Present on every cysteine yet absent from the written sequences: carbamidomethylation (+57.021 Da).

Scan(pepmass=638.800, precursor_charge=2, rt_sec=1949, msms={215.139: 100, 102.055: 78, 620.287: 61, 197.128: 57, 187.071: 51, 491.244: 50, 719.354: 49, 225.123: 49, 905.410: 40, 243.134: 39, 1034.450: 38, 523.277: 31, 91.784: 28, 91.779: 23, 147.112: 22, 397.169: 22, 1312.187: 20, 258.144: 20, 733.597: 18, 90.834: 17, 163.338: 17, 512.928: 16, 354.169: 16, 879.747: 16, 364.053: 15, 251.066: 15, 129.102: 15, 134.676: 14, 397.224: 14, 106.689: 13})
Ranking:
#1 ELEGEVESEQK	0.99
Bond coverage: 6 of 10
Taxon: Mus musculus
Residues whose order the peaks leave open: E1-L2, G4-E5, S8-Q10
Annotation:
mz,ion
215.14,a2
102.06,a1
620.29,y5
187.07,internal-EG
491.24,y4
719.35,y6
225.12,b2-H2O
905.41,y8
243.13,b2
1034.45,y9
147.11,y1
258.14,y2-NH3
354.17,b3-H2O
129.10,y1-H2O

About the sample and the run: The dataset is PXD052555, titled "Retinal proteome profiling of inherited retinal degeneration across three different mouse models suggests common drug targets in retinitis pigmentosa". The sample material stems from Mus musculus. Experimental condition: material: retina; genotype: Pde6b rd10 homozygous; health: retinitis pigmentosa model; time: postnatal day 38; setting: dark rearing to postnatal day 28, then cyclic light rearing for 9 days; sex: female. Digested with trypsin. The fragmentation method was HCD, and the measurements were made on Q Exactive.